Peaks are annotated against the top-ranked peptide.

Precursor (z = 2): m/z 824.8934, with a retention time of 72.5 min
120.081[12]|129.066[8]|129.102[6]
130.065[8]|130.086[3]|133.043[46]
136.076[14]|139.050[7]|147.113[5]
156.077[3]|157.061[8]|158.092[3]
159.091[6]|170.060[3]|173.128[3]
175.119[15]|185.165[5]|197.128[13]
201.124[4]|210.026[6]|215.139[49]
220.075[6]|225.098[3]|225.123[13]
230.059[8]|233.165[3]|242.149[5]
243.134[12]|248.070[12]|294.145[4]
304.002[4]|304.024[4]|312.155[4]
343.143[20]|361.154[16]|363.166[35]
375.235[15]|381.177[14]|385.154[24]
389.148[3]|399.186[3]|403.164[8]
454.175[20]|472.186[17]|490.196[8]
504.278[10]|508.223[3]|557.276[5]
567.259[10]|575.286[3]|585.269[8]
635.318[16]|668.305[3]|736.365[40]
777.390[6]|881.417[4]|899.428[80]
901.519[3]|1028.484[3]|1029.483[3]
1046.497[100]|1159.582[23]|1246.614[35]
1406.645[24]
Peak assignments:
y8: 1046.497
y7: 899.428
a2: 215.139
imm(C(cam)): 133.043
y6: 736.365
y10: 1246.614
b3-H2O: 385.154
y11: 1406.645
y9: 1159.582
IC[+57.0215]S-H2O internal: 343.143
b4-H2O: 472.186
y5: 635.318
IC[+57.0215]S internal: 361.154
y3: 375.235
y1: 175.119
imm(Y): 136.076
b2-H2O: 225.123
b2: 243.134
imm(F): 120.081
C[+57.0215]S internal: 248.070
y4: 504.278
b5-H2O: 585.269
b4: 490.196
C[+57.0215]S-H2O internal: 230.059
b3: 403.164
C[+57.0215]S-CO internal: 220.075
SL internal: 201.124
y7-H2O: 881.417
y8-H2O iso1: 1029.483
y8-H2O: 1028.484
SL-CO internal: 173.128
C[+57.0215]SLF internal: 508.223
y1-NH3: 158.092
Assignment: EIC[+57.0215]SLFYTMESLR
Assignment confidence: 0.99
Error: +5.2 ppm | Bond coverage: 10 of 12 | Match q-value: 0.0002 | Protein: NACHT, LRR and PYD domains-containing protein 11 (NLRP11, P59045) | Residues: 624-636 | Taxon: Homo sapiens | Order not fixed by the main ion series: E1-I2, S11-L12

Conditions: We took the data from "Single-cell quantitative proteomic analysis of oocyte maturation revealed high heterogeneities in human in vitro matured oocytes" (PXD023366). The sample is from Homo sapiens. Recorded for this sample: material: oocyte (single cell); time: germinal vesicle stage; treatment: none (immature). The proteins had been digested by trypsin. The spectra come from Q Exactive HF, and fragmentation was by HCD.